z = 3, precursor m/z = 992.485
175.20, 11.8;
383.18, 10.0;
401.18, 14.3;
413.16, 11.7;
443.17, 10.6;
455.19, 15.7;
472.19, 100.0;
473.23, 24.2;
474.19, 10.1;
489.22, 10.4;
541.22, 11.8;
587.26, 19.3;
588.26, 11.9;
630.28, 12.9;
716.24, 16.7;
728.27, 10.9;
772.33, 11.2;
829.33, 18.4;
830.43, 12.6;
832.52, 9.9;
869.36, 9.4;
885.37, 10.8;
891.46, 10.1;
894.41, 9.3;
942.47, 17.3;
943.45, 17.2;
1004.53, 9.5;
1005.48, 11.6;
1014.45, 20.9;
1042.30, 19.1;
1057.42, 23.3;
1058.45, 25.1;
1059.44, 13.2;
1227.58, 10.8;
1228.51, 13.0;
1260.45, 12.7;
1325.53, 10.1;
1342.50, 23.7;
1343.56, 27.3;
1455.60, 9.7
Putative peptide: LNADQTEIEYTIELN[Deamidated]GIDLIEDPAER
Confidence: 40%
Also possible: something unlisted (60%)
Observed mass: 2974.433 Da
Peak identities:
175.20, 11.8 y1;
383.18, 10.0 unknown;
401.18, 14.3 unknown;
413.16, 11.7 unknown;
443.17, 10.6 b8 2+;
455.19, 15.7 y4-NH3;
472.19, 100.0 y4;
473.23, 24.2 y4 isotope;
474.19, 10.1 unknown;
489.22, 10.4 unknown;
541.22, 11.8 unknown;
587.26, 19.3 y5;
588.26, 11.9 unknown;
630.28, 12.9 unknown;
716.24, 16.7 y6;
728.27, 10.9 y13 2+;
772.33, 11.2 b7;
829.33, 18.4 y7;
830.43, 12.6 y7 isotope;
832.52, 9.9 unknown;
869.36, 9.4 unknown;
885.37, 10.8 b8;
891.46, 10.1 unknown;
894.41, 9.3 b16-H2O 2+;
942.47, 17.3 y8;
943.45, 17.2 unknown;
1004.53, 9.5 unknown;
1005.48, 11.6 unknown;
1014.45, 20.9 b9;
1042.30, 19.1 unknown;
1057.42, 23.3 y9;
1058.45, 25.1 unknown;
1059.44, 13.2 unknown;
1227.58, 10.8 y11;
1228.51, 13.0 unknown;
1260.45, 12.7 b11-H2O;
1325.53, 10.1 y12-NH3;
1342.50, 23.7 y12;
1343.56, 27.3 unknown;
1455.60, 9.7 y13

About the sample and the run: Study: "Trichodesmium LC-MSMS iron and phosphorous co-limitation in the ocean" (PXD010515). The sample was taken from Trichodesmium erythraeum IMS101. Sample conditions: strain: IMS101. Enzymatic digestion was performed using trypsin. Acquisition was done on Orbitrap Fusion. Fragments were measured at unit resolution, so match them within 0.5 m/z.